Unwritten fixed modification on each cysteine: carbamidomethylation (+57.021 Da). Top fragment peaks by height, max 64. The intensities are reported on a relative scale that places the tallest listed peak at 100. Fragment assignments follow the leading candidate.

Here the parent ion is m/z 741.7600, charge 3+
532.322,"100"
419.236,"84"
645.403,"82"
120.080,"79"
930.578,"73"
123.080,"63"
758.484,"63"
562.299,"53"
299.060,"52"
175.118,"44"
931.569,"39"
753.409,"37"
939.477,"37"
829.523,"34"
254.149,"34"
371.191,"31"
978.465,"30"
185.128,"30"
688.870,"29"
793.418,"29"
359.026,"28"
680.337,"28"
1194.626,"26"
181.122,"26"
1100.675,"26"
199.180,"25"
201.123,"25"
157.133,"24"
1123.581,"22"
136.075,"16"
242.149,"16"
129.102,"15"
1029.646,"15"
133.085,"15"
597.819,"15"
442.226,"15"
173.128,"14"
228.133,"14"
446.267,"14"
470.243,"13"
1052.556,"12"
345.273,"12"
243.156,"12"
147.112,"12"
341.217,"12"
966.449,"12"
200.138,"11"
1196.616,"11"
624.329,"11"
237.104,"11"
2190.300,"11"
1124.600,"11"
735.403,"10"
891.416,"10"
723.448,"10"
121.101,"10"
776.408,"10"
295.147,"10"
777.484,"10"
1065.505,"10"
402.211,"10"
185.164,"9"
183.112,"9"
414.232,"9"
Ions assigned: [(175.12, "y1 +R"), (419.24, "y3 +PF"), (532.32, "y4 +L"), (645.40, "y5 +L"), (758.48, "y6 +L"), (829.52, "y7 +A"), (930.58, "y8 +T"), (1029.65, "y9 +V"), (1100.68, "y10 +A"), (185.13, "b2 +LA"), (242.15, "b3 +G"), (371.19, "b4 +E"), (442.23, "b5 +A"), (753.41, "b8 +PTL"), (939.48, "b10 +AD"), (1052.56, "b11 +L"), (1123.58, "b12 +A"), (1194.63, "b13 +A"), (402.21, "y3-17"), (735.40, "b8-18"), (157.13, "a2"), (414.23, "a5"), (173.13, "internal VT-28"), (183.11, "internal VT-18"), (201.12, "internal VT"), (120.08, "F immonium")]
Top candidate: LAGEAPTLADLAAVTALLLPFR
Match confidence: 99%
Runners-up: nothing close
Precursor error: -4.2 ppm
Bond coverage: 16 of 21
From protein: Valine--tRNA ligase (VARS1, P26640)
Protein positions: 152-173
Species: Homo sapiens
Observed mass: 2222.258 Da
Stretches of unproven order: L1-A2, P6-L8, A9-D10, P20-F21

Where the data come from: The sample was obtained from Homo sapiens. Sample conditions: run type: fraction series; strain: HEK293; material: cells; dose: 1 mg peptide; fraction: 03. Frag. method: HCD.